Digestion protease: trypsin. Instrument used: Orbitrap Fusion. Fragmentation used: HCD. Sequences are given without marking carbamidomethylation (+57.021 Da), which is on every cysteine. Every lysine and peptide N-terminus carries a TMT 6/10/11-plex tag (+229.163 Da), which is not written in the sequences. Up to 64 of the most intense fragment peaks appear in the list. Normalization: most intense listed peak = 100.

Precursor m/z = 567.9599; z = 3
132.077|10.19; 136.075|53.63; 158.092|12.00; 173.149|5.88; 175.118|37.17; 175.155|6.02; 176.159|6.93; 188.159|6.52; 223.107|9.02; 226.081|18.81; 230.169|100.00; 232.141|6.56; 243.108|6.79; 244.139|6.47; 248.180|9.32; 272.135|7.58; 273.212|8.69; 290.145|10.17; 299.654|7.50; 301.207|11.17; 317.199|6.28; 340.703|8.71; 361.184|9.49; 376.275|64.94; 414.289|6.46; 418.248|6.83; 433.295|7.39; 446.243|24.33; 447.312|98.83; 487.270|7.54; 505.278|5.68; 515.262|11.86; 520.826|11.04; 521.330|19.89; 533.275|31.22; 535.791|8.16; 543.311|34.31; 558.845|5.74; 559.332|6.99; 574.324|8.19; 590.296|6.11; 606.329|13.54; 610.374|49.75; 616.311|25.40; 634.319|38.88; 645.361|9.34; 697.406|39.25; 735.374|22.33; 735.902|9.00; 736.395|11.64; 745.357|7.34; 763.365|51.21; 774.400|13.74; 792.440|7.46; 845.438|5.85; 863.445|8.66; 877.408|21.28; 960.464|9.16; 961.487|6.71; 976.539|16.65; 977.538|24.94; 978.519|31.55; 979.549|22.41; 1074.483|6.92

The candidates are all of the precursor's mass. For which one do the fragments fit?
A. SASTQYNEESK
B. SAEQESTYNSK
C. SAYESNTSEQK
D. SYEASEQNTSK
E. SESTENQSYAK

Answer: E
How many b and y ions does each candidate match? 2 for A, 2 for B, 2 for C, 2 for D and 10 for E.

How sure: confident, 99%
Annotated peaks: 136.075 = Y immonium, 230.169 = cleaved tag, 243.108 = internal NQ, 317.199 = b1, 376.275 = y1, 418.248 = a2, 446.243 = b2, 447.312 = y2, 505.278 = a3, 515.262 = b3-H2O, 533.275 = b3, 606.329 = a4, 610.374 = y3, 616.311 = b4-H2O, 634.319 = b4, 697.406 = y4, 735.374 = a5, 745.357 = b5-H2O, 763.365 = b5, 877.408 = b6, 1074.483 = b8-H2O